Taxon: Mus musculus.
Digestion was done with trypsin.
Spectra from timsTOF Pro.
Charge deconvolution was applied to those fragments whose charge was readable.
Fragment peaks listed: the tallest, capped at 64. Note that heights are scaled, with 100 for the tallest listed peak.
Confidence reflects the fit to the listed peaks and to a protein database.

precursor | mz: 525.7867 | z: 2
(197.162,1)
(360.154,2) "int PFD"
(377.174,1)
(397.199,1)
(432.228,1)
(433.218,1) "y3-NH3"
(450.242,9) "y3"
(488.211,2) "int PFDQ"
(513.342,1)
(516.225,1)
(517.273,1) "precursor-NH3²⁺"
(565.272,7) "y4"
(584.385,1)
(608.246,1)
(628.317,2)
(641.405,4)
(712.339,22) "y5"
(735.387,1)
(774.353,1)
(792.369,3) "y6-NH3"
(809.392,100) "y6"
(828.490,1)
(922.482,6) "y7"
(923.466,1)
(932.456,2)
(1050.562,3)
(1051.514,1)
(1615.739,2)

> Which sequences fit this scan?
{"KLPFDQFR": "near certain, 99%"}

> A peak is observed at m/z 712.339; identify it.
For m/z 712.339, the assignment is y5: the last 5 residues (FDQFR), charge 1+.

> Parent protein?
Ectonucleoside triphosphate diphosphohydrolase 1 (Entpd1, P55772), residues 307 to 314.